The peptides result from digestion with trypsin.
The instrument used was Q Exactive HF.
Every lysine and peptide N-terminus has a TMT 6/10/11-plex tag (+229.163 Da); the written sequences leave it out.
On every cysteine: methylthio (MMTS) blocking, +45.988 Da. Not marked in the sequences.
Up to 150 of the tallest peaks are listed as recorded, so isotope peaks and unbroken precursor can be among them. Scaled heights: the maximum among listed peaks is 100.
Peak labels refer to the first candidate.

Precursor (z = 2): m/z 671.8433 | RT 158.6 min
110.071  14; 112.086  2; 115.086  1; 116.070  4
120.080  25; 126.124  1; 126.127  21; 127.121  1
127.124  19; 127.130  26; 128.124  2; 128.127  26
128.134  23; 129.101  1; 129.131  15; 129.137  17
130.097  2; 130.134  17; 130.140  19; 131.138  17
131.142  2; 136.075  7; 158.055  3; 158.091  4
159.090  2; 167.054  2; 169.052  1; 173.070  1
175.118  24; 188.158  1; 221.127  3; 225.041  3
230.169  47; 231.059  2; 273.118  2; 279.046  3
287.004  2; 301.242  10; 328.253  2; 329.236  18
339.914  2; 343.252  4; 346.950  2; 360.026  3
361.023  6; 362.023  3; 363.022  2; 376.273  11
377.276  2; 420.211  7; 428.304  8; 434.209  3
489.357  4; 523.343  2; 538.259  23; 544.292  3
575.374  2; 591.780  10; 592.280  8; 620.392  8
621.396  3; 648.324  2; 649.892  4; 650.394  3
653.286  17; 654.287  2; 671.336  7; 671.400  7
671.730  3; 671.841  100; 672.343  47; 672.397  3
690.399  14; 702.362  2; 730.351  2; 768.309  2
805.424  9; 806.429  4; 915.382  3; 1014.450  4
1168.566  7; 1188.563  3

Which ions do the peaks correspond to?
175.118	y1 +R
538.259	y4 +TFD
653.286	y5 +D
768.309	y6 +D
915.382	y7 +F
1014.450	y8 +V
329.236	b1 +V
428.304	b2 +V
575.374	b3 +F
690.399	b4 +D
805.424	b5 +D
1168.566	b8 +TFD
158.091	y1-NH3
273.118	y2-NH3
301.242	a1
671.841	prec^2
231.059	int(DD)
112.086	imm(R-NH3)
120.080	imm(F)
230.169	tag ion
126.124	tag reporter
126.127	tag reporter
127.121	tag reporter
127.124	tag reporter
127.130	tag reporter
128.124	tag reporter
128.127	tag reporter
128.134	tag reporter
129.131	tag reporter
129.137	tag reporter
130.134	tag reporter
130.140	tag reporter
131.138	tag reporter
131.142	tag reporter
654.287	y5 isotope
672.343	prec^2 isotope
806.429	b5 isotope

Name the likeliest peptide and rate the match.
VVFDDTFDR
Reliability: 99%